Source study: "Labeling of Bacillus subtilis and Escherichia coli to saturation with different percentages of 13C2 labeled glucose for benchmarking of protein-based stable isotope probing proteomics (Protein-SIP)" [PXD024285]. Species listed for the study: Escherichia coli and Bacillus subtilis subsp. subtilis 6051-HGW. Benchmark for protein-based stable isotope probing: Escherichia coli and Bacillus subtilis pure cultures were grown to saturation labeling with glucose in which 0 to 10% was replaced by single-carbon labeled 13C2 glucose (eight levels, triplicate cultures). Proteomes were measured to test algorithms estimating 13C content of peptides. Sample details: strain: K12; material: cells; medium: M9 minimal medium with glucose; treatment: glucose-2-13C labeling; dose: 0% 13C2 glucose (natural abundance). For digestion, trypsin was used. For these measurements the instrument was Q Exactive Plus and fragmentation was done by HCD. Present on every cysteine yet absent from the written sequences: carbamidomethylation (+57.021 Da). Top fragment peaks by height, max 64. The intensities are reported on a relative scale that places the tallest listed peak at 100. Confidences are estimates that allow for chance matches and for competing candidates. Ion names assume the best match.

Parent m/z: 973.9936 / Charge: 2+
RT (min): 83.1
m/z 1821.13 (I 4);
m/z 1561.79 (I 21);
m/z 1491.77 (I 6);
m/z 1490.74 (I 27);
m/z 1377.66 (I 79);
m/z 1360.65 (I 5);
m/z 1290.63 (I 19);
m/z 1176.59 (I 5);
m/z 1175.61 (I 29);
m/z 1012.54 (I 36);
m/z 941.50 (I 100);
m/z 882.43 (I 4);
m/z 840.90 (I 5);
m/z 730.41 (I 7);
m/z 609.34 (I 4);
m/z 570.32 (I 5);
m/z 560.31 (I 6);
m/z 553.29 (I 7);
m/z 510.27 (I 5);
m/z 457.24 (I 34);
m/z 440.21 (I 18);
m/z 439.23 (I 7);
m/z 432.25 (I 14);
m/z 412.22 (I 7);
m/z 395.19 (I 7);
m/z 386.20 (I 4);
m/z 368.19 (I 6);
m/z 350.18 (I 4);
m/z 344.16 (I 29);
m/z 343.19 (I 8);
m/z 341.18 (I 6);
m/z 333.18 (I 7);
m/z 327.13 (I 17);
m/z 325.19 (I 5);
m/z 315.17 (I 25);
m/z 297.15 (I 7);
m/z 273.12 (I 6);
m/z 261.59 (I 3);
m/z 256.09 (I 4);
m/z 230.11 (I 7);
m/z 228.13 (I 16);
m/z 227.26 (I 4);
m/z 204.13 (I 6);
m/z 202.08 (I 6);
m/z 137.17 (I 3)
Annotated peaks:
y(2) 204.13
y(3) 333.18
y(4) 432.25
y(5) 560.31
y(7) 730.41
y(9) 941.50
y(10) 1012.54
y(11) 1175.61
y(12) 1290.63
y(13) 1377.66
y(14) 1490.74
y(15) 1561.79
b(2) 228.13
b(3) 315.17
b(4) 386.20
b(5) 457.24
b(6) 570.32
y(13)-NH3 1360.65
b(3)-H2O 297.15
b(4)-H2O 368.19
b(5)-H2O 439.23
b(5)-NH3 440.21
b(6)-NH3 553.29
NS internal 202.08
SAA internal 230.11
NSA internal 273.12
SAAI internal 343.19
NSAA internal 344.16
PNGLQ internal 510.27
PNGLQV internal 609.34
Peptide matches:
#1 LNSAAISDYAPNGLQVEGK (prob. 0.99)
Chemical formula: C84H135N23O30
Calculated monoisotopic mass: 1945.9745 Da
Share of listed intensity explained: 87%
Bonds covered: 14 of 18
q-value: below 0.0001
From protein: GTP cyclohydrolase 1 type 2 homolog (ybgI, P0AFP8)
Taxon: Escherichia coli